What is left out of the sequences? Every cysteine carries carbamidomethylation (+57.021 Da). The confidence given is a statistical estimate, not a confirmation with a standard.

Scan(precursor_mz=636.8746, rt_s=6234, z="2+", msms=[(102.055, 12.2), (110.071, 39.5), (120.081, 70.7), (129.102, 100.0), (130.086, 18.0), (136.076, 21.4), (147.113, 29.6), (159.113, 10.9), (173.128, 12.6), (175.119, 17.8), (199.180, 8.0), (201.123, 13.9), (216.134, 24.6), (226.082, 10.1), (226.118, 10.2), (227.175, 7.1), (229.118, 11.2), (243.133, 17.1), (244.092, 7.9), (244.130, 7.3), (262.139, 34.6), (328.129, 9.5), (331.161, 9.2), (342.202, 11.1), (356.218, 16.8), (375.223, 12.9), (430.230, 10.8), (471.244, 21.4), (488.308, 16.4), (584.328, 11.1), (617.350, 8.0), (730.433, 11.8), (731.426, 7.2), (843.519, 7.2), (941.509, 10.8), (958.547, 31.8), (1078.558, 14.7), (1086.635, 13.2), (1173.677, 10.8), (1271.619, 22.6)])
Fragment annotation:
y1 +K 147.113
y2 +D 262.139
y3 +I 375.223
y4 +L 488.308
y5 +E 617.350
y6 +L 730.433
y7 +I 843.519
y8 +D 958.547
y9 +K 1086.635
y10 +S 1173.677
b4 430.230
y1-H2O 129.102
y1-NH3 130.086
y2-H2O 244.130
a2 159.113
SKD internal 331.161
DIL internal 342.202
ILE internal 356.218
DILE internal 471.244
imm. E 102.055
Best hit: VSKDILELIDK, 0.99
Mods: none; Elemental formula: C57H101N13O19; Calculated mass: 1271.7337 Da; Error: +0.8 ppm; Matched intensity: 53%; Protein's organism: Schistosoma mansoni; Neutral mass: 1271.735 Da; Residues the ladder does not order: none

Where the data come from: Sample origin: Schistosoma mansoni. Sample conditions: material: male posterior third (back end); time: adult, 45 days after mouse infection; sex: male. Proteins were proteolysed with trypsin.